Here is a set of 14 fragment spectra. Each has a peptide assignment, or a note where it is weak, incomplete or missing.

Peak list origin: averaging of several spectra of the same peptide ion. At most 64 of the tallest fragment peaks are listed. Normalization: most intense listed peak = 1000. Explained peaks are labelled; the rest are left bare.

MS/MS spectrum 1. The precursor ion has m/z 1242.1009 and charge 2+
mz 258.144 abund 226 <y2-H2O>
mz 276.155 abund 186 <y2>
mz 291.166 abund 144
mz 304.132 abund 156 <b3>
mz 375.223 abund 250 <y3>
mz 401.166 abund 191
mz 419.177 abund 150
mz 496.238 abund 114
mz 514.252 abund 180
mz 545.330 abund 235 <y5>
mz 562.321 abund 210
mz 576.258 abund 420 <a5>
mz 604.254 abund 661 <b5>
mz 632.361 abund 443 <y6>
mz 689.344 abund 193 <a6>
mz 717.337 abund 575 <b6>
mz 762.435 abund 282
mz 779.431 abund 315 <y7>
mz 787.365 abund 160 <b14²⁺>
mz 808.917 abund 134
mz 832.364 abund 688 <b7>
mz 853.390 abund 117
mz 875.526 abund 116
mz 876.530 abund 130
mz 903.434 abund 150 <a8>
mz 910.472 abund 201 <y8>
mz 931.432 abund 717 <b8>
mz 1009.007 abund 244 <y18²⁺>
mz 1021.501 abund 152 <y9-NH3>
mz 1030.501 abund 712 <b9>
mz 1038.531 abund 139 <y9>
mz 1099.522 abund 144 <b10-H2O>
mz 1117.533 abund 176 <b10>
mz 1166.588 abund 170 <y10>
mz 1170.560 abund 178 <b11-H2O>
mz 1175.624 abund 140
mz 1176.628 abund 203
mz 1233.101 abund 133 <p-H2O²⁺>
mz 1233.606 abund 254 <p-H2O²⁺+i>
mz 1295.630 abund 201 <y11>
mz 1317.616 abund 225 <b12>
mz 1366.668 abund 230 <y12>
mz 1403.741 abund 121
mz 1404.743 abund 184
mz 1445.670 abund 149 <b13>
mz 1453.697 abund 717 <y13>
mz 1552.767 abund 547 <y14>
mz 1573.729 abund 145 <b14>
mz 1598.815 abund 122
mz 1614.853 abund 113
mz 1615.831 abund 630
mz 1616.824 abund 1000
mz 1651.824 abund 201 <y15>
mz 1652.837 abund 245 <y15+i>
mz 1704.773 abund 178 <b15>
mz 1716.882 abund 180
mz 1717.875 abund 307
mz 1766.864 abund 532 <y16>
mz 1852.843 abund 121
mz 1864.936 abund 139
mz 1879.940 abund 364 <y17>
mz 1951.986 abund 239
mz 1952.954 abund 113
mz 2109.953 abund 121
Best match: AMTYHLDVVSAEQQMFSGLVEK (fair); else (+71.04)-MTYHLDVVSAEQQMFSGLVEK (speculative)
The fragments do not clearly separate these candidates.

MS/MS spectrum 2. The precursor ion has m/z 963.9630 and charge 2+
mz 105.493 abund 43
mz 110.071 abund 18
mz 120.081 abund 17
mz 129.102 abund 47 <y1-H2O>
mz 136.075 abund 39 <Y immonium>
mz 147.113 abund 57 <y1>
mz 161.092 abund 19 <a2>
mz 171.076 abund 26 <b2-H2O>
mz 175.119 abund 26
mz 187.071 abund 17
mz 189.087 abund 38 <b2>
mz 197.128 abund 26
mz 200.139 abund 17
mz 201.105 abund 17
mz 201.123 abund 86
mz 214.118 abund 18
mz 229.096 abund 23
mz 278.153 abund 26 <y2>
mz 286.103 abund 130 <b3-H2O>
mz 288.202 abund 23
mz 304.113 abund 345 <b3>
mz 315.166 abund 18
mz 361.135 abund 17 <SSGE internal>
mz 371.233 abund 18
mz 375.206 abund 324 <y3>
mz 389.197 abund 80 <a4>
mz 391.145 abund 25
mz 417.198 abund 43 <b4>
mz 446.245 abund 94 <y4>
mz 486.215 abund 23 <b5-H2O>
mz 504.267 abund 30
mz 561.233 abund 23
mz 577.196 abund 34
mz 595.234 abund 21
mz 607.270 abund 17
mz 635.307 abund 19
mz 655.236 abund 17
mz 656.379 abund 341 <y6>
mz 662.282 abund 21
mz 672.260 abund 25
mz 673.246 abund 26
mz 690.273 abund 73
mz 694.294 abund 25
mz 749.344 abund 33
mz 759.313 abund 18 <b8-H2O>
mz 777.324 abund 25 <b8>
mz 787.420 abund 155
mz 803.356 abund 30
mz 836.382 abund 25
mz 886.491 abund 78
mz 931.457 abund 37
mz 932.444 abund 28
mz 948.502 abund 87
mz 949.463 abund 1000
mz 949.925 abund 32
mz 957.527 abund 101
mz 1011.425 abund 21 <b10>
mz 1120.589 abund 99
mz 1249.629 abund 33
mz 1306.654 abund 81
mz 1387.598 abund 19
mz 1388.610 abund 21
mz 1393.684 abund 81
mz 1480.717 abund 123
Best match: TSDISSGEYAIM(+15.99)PLAPMK (firm)

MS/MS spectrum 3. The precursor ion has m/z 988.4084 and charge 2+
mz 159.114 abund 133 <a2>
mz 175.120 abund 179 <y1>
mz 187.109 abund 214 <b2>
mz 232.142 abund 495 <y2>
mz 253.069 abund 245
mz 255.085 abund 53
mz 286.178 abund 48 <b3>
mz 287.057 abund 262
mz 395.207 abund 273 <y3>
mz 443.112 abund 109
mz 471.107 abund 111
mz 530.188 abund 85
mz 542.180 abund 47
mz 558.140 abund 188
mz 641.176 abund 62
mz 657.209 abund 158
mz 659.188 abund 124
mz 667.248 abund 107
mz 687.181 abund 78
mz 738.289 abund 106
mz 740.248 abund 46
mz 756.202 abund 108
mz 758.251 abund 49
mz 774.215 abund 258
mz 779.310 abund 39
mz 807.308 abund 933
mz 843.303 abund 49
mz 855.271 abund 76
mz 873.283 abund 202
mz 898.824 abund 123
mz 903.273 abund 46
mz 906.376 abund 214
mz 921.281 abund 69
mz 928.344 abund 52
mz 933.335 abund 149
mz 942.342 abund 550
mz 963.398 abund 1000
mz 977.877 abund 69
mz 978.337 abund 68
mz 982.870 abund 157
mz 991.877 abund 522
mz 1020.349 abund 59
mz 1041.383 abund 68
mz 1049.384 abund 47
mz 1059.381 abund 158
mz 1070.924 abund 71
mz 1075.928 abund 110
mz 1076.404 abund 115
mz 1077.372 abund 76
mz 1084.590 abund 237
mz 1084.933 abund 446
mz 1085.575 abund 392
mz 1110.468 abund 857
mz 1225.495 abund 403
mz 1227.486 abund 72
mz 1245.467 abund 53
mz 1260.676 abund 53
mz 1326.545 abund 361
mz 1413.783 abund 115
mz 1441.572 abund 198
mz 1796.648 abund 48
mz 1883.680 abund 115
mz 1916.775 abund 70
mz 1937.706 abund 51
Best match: SVVSC(+57.02)DTDFGVCAHCYGR (good)

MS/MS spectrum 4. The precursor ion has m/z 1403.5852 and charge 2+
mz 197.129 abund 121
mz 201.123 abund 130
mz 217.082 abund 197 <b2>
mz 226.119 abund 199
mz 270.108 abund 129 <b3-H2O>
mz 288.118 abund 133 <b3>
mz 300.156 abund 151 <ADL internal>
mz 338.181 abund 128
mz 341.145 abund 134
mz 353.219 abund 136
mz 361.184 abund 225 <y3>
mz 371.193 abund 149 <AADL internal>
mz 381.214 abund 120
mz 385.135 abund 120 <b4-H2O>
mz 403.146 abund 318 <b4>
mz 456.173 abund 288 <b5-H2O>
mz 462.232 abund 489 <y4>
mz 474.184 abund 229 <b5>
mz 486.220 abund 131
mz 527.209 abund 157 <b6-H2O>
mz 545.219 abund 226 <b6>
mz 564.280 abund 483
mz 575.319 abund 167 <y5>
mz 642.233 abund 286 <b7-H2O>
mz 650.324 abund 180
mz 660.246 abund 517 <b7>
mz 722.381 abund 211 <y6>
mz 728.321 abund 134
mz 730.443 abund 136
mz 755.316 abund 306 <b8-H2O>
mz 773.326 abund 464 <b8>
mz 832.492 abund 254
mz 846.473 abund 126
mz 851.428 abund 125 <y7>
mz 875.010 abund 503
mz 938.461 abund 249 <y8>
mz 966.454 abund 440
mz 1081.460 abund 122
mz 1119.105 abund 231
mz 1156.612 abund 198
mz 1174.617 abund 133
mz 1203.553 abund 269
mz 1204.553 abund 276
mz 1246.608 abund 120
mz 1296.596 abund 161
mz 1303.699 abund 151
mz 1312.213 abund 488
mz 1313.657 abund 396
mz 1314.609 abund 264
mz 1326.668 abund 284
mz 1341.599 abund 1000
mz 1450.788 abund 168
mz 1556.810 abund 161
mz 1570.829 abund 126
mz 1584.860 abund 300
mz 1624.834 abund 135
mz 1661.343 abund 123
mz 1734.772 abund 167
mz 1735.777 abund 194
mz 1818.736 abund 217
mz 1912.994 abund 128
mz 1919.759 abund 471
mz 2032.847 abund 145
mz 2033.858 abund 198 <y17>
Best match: TDADAADLITSDC(+57.02)DPY(+28.99)DSEFITGER (firm)

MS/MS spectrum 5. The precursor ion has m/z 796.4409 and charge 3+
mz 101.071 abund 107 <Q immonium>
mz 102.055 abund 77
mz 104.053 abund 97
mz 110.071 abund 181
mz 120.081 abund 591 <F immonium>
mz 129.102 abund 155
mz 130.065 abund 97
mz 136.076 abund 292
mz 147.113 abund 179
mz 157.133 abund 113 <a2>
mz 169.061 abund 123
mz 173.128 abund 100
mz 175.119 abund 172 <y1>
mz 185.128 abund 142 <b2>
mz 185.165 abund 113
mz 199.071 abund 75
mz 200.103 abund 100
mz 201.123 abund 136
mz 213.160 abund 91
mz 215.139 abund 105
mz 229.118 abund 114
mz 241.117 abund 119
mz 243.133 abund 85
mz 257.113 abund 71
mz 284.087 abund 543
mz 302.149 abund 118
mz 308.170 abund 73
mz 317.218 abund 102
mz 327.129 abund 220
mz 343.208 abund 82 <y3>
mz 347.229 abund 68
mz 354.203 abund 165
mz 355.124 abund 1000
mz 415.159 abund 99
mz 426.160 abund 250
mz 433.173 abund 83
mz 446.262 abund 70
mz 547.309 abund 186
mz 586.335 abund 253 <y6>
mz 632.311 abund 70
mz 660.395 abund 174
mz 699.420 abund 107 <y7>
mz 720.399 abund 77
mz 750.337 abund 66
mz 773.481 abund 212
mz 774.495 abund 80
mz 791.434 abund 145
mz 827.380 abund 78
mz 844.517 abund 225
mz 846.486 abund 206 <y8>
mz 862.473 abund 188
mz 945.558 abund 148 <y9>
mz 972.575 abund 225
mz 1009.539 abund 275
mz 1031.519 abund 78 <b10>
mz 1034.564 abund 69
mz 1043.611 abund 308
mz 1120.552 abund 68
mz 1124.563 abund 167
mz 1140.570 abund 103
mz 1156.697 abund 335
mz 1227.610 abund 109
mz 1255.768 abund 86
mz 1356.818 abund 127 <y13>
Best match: AIFDNTGLQALGQIVFLGSVPAR (good)

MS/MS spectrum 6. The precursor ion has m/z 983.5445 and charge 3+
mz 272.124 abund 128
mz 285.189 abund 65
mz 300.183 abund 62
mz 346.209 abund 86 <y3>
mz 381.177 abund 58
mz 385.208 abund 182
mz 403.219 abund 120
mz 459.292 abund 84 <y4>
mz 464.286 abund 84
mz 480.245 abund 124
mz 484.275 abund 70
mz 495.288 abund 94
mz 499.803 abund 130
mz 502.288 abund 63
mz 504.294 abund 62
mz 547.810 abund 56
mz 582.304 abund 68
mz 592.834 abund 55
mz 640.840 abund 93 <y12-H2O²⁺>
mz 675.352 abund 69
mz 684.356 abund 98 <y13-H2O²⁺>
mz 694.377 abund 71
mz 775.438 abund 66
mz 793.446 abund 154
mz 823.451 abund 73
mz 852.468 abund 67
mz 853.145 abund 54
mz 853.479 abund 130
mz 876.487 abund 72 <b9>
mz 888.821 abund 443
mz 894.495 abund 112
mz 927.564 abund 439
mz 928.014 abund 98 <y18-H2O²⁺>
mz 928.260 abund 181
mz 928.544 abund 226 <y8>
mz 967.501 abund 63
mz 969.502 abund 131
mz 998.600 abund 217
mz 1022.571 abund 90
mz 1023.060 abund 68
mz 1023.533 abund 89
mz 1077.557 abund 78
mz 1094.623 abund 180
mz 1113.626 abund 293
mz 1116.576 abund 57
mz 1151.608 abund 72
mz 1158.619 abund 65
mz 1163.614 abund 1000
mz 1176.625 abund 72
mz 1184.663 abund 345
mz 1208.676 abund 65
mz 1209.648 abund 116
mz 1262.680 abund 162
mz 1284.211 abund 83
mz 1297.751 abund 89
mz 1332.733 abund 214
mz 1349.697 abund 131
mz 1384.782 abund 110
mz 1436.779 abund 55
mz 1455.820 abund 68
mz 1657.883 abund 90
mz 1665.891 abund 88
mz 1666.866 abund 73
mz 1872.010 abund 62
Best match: VALPPDAVLTVTLSDASLADAPSK(+58.01)VLAQK (tentative)

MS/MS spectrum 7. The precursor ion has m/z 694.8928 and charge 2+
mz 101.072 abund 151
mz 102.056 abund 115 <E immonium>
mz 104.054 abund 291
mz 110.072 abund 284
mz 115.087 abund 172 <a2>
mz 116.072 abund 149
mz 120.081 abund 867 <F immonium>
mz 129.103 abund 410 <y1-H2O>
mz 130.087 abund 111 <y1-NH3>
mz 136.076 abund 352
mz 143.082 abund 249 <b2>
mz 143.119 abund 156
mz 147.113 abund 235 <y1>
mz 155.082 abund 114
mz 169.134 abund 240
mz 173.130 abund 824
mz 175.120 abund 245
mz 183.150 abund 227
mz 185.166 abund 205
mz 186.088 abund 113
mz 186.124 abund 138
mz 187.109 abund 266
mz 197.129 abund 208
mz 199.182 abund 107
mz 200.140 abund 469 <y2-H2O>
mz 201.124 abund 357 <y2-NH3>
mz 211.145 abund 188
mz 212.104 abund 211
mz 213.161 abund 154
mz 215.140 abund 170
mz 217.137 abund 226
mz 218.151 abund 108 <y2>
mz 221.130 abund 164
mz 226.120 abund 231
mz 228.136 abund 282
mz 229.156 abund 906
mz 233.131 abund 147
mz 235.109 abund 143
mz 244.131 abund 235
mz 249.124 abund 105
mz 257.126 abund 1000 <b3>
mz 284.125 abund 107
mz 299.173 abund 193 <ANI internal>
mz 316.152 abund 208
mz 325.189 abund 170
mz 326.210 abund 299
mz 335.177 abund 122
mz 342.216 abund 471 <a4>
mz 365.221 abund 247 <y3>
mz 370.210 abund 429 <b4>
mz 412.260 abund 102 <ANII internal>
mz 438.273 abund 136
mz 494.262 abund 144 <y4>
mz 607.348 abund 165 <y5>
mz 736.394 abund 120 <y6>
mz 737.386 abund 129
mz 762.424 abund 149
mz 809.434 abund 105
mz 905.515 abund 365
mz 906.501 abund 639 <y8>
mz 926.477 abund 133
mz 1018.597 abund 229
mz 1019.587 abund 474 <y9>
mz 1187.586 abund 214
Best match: AANIIGIQ(+0.98)IEFAK (firm)

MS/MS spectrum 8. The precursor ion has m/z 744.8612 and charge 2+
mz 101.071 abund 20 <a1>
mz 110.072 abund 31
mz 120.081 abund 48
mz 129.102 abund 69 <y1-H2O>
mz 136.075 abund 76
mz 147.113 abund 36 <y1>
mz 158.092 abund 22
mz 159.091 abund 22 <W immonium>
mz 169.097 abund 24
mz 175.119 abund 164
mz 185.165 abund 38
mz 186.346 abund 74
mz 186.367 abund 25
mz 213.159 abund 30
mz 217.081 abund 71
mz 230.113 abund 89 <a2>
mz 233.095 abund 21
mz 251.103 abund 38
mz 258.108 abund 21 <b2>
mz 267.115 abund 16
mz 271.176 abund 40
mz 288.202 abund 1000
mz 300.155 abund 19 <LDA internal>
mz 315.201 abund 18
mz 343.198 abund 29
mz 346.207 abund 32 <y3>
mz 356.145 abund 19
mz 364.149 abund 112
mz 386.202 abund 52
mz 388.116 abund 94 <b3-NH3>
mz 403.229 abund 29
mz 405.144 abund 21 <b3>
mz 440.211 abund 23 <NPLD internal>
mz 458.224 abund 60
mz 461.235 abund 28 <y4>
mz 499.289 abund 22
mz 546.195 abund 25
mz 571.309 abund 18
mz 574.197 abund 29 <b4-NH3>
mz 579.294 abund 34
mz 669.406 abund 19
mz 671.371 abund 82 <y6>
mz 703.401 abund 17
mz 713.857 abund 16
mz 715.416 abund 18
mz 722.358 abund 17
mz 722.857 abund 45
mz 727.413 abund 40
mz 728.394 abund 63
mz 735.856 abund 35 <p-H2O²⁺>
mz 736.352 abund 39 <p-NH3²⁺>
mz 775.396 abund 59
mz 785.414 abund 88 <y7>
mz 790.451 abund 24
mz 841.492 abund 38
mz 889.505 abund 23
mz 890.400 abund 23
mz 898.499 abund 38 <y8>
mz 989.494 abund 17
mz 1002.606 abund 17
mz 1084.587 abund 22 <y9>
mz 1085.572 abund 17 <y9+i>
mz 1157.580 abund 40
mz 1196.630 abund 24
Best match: QEM(+15.99)WINPLDAQK (firm)

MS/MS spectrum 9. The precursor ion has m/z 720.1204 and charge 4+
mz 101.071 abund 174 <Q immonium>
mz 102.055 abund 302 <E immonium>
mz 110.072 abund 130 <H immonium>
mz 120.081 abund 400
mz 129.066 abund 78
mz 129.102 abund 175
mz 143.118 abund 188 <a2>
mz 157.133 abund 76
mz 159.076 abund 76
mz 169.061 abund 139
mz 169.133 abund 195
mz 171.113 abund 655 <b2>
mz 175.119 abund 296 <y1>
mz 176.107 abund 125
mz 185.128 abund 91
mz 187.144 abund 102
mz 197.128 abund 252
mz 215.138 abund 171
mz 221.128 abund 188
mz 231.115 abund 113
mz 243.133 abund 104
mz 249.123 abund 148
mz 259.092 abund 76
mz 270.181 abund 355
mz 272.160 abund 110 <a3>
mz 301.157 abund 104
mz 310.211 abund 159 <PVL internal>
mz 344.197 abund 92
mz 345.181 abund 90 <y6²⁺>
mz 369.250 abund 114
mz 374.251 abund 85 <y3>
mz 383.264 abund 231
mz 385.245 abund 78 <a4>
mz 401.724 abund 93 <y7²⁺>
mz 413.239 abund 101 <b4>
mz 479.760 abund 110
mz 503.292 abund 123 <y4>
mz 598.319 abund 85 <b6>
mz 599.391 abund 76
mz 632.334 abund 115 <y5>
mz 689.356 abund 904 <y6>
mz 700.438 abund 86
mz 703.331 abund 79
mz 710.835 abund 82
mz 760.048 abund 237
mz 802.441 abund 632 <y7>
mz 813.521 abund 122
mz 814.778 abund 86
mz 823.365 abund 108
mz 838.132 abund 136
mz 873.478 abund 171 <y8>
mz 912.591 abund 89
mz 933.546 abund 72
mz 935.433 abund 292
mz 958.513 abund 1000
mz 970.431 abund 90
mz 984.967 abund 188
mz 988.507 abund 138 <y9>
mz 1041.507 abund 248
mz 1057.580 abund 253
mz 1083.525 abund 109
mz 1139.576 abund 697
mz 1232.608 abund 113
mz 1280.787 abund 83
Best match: LGELGQPVLVHCENALICDALGEEAKR (good)

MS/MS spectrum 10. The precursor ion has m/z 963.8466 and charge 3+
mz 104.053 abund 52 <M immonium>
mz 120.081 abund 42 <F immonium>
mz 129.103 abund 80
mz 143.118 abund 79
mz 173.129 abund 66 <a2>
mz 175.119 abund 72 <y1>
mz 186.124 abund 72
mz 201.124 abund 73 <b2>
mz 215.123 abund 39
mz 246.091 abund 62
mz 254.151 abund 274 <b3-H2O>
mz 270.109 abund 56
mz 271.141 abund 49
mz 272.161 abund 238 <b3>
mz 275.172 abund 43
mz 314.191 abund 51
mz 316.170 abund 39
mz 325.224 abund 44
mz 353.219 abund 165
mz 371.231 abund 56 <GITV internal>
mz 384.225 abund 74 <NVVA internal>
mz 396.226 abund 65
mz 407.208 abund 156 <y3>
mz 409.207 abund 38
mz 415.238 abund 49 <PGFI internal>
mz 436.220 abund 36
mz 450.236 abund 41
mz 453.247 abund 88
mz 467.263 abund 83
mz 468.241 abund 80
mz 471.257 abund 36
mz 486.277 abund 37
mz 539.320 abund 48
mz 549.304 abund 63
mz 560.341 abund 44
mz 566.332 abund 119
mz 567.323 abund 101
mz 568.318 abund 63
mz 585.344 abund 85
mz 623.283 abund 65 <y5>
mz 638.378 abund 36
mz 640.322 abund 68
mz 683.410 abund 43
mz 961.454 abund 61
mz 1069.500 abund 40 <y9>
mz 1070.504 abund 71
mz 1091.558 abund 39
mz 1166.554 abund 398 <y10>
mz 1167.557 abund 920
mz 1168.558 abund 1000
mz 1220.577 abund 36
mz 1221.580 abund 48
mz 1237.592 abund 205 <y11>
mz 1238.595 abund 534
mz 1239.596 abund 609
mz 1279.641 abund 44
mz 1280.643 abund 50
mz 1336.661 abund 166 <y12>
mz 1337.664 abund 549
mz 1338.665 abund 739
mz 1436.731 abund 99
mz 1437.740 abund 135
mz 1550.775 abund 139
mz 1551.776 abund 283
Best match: SLAREVASRGITVNVVAPGFIETDMTR (good)

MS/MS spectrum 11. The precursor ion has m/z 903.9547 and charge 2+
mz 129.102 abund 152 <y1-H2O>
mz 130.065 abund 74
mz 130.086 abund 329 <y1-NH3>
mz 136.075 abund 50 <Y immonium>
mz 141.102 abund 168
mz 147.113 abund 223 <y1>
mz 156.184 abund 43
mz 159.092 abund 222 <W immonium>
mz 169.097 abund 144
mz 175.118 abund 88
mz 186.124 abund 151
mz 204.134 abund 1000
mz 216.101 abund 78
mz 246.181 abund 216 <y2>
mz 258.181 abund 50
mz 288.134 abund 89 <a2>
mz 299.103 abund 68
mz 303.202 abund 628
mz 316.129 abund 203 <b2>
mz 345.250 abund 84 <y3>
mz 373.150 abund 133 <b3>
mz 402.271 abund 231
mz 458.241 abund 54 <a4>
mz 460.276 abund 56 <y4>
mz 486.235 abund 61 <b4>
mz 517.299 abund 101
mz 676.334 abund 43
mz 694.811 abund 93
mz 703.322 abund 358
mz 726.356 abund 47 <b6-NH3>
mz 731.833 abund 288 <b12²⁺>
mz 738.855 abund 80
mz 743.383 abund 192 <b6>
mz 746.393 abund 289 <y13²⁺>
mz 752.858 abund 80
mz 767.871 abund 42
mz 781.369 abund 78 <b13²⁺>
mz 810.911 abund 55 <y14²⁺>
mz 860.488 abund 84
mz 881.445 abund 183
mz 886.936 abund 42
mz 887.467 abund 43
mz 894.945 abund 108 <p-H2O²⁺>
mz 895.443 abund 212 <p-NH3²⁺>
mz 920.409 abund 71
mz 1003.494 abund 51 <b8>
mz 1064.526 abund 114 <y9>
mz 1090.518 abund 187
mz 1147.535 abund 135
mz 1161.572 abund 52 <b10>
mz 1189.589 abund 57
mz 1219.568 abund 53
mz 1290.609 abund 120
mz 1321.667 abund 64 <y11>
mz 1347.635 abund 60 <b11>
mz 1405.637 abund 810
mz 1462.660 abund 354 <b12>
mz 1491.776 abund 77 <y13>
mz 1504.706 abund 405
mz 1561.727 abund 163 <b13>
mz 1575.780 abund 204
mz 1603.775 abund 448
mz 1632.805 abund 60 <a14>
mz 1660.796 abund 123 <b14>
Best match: WEGITRPYSAE(+57.02)DVVK (tentative); else WEGITRPYSAED(+57.02)VVK (tentative); else WEGITRPYSAEDVVK(+57.02) (speculative)
The doubt is over which residue is modified.

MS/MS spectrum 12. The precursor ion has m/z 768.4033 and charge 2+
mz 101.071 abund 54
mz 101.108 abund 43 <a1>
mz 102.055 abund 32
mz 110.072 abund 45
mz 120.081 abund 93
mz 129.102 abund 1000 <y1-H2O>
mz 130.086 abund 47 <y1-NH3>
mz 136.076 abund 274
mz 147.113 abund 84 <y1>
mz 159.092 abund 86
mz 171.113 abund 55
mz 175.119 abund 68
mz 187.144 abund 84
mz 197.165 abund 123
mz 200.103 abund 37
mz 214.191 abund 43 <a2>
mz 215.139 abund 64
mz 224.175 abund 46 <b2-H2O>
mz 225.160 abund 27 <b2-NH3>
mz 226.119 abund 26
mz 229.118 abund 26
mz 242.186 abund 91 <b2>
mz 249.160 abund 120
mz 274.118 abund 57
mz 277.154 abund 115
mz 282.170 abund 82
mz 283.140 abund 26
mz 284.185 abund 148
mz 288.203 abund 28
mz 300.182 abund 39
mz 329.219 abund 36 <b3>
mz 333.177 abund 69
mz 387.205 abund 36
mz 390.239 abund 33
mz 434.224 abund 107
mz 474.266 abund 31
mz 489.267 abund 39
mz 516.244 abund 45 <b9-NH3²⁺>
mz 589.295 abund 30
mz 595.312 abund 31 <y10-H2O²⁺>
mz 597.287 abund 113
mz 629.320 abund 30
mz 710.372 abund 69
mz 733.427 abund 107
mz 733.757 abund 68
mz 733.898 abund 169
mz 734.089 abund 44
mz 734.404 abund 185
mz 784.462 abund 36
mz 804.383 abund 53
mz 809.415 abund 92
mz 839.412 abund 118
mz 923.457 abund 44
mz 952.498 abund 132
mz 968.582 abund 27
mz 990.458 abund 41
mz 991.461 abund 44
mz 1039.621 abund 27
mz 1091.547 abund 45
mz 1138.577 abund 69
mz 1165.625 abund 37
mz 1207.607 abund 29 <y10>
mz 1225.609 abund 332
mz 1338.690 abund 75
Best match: KISPSLMC(+57.02)MDLLK (good)

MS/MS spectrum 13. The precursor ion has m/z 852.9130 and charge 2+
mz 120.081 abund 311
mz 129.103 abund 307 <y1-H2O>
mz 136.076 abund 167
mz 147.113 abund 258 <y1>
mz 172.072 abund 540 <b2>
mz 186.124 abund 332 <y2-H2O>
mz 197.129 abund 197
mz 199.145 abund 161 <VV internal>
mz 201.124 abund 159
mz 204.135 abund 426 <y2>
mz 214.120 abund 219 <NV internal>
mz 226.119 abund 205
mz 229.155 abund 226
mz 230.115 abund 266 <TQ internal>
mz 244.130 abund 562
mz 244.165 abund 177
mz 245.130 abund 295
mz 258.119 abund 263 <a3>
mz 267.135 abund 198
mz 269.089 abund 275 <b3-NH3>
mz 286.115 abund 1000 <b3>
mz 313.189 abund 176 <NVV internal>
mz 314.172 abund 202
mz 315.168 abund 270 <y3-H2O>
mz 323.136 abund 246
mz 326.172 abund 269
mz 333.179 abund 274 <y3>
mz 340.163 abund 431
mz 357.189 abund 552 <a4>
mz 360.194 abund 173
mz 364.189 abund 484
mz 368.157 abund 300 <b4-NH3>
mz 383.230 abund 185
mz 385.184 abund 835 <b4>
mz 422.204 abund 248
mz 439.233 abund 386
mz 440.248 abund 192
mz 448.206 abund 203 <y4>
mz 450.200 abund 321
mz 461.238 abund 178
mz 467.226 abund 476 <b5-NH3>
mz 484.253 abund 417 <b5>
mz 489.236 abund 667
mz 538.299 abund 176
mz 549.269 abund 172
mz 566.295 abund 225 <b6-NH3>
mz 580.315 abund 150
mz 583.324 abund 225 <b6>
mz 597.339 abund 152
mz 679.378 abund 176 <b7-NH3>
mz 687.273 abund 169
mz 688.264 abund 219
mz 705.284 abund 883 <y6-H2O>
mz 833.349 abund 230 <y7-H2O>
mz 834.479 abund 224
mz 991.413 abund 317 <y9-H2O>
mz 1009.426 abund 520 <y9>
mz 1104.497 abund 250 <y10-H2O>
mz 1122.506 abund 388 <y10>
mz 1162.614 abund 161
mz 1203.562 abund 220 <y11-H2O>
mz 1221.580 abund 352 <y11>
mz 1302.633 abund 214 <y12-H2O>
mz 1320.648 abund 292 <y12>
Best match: GNNVVVLGTQW(+31.99)GDEGK (firm)

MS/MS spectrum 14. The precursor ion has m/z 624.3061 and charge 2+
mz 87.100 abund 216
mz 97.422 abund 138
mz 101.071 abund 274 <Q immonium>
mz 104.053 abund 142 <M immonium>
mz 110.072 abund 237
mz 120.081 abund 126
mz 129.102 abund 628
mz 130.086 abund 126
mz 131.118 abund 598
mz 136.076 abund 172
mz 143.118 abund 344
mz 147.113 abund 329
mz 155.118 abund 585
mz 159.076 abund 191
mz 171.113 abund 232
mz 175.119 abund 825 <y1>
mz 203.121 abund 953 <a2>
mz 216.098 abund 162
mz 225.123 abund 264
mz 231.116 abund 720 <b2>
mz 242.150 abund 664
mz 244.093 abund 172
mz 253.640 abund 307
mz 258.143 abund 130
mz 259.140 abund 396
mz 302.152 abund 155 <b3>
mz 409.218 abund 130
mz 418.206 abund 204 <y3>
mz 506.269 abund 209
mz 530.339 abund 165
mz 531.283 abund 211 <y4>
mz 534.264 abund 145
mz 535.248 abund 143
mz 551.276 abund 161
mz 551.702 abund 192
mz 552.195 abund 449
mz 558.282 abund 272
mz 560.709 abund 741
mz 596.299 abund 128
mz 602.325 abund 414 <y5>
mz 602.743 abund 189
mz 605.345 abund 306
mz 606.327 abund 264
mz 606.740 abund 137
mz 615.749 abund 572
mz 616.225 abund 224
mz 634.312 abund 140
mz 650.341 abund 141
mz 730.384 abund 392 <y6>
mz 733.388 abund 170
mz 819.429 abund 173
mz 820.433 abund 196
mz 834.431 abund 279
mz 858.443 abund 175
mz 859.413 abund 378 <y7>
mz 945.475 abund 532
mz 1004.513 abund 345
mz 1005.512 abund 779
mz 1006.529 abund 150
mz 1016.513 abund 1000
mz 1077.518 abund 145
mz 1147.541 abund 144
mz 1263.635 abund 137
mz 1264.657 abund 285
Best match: VMASQ(+0.98)QALQDR (firm)

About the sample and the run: Organism: Escherichia coli. Fragmented using HCD.